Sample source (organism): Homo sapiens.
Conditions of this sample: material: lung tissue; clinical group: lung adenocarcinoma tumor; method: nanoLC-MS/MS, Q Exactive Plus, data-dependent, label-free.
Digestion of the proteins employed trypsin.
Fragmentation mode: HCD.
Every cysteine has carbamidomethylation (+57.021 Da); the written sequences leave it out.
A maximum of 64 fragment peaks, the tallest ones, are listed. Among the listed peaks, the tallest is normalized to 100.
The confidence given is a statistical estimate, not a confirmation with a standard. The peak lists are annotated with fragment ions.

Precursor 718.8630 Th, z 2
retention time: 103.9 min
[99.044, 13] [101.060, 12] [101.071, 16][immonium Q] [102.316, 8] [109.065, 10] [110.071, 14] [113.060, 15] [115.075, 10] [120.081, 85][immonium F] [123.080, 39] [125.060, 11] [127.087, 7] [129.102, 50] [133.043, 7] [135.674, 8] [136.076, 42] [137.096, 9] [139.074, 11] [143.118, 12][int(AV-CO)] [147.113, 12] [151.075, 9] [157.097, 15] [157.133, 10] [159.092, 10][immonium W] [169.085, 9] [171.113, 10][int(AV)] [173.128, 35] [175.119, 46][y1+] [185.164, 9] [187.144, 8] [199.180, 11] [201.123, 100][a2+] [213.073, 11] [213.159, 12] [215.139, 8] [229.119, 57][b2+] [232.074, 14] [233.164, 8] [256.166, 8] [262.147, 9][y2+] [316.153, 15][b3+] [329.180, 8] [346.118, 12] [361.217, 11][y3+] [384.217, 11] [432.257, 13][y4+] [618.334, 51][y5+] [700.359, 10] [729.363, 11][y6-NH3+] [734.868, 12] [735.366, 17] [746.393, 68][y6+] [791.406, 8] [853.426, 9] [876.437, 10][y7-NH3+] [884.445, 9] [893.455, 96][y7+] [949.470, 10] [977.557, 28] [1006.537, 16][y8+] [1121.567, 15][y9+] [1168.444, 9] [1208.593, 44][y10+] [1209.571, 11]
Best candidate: N(deam)LSDLFQWAVSR
Chance of being right: 0.99
Lower-ranked matches: none
Formula: C65H97N17O20 | Bond coverage: 10 of 11 | From protein: Carbohydrate sulfotransferase 6 (CHST6, Q9GZX3) | Position in protein: 116-127 | Measured neutral mass: 1435.711 Da